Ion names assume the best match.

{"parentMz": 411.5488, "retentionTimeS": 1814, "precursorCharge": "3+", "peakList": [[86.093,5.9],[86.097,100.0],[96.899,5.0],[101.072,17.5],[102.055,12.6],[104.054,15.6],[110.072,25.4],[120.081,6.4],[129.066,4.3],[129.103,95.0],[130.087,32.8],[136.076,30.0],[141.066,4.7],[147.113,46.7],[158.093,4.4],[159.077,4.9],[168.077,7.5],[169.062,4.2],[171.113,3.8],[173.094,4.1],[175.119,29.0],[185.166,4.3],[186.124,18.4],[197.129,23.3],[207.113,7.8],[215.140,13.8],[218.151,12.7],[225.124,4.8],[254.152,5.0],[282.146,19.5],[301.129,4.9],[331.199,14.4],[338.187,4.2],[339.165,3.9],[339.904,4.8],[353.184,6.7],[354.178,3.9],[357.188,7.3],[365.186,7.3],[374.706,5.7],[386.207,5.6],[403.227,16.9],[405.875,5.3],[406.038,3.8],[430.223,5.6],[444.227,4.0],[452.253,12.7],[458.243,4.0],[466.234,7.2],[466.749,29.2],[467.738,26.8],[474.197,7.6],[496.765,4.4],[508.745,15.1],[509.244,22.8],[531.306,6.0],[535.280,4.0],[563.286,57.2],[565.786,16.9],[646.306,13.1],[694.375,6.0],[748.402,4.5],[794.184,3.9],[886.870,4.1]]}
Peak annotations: {"y1": 147.113, "y3": 365.186, "y4": 466.234, "y5": 563.286, "y5²⁺": 282.146, "y7": 748.402, "y7²⁺": 374.706, "y9²⁺": 467.738, "y1-H2O": 129.103, "y1-NH3": 130.087, "y8-H2O²⁺": 430.223, "b2-H2O": 168.077, "b2-NH3": 169.062, "b4-H2O": 338.187, "b4-NH3": 339.165, "a1": 101.072, "a2": 158.093, "prec-NH3³⁺": 405.875, "int. GL": 171.113, "int. GK": 186.124, "imm L/I": 86.097, "imm E": 102.055, "imm M": 104.054}
Sequence: QGLGEGKPTSMK
Conf.: 0.99
Close rivals: none close
Mods: none
Elemental formula: C51H89N15O18S
Monoisotopic mass: 1231.6231 Da
Intensity explained: 55%
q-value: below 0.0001
Species: Mus musculus
Measured neutral mass: 1231.625 Da

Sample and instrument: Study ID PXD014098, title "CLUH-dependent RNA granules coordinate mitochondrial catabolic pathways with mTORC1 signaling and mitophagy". The analysed material came from Mus musculus. Conditions of this sample: material: primary hepatocytes; genotype: liver-specific Cluh knockout. Digestion: trypsin. The fragmentation method was HCD, and the measurements were made on Q Exactive.